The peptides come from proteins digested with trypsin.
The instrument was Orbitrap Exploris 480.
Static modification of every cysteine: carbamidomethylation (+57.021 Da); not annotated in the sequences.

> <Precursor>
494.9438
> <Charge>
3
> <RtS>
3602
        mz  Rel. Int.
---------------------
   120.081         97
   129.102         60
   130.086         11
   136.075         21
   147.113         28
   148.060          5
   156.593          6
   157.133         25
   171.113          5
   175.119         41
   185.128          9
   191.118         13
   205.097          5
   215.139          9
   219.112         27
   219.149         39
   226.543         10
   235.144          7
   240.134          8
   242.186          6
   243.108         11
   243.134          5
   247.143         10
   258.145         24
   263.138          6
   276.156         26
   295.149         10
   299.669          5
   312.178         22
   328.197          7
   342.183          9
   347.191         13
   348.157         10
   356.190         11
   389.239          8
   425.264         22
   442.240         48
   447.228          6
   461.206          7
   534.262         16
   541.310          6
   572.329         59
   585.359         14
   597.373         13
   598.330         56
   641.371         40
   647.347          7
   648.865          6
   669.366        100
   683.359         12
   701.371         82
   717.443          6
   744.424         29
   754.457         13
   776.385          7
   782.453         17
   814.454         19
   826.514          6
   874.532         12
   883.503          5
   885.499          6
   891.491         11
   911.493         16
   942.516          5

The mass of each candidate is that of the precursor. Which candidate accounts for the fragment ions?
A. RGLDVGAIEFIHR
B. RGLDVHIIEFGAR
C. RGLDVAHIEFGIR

Choice A, RGLDVGAIEFIHR. b and y ions that find a matching peak: 16 for A, 4 for B and 4 for C.

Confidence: high
Peak annotations: 120.081 (imm(F)) | 156.593 (y2²⁺) | 157.133 (int. AI-CO) | 171.113 (int. GL) | 175.119 (y1) | 185.128 (int. AI) | 215.139 (int. IE-CO) | 243.134 (int. IE) | 295.149 (y2-NH3) | 299.669 (b6²⁺) | 312.178 (y2) | 342.183 (y5-H2O²⁺) | 425.264 (y3) | 442.240 (b4) | 541.310 (b5) | 572.329 (y4) | 598.330 (b6) | 641.371 (a7) | 669.366 (b7) | 683.359 (y5-H2O) | 701.371 (y5) | 754.457 (a8) | 782.453 (b8) | 814.454 (y6) | 883.503 (a9) | 885.499 (y7) | 911.493 (b9) | 942.516 (y8)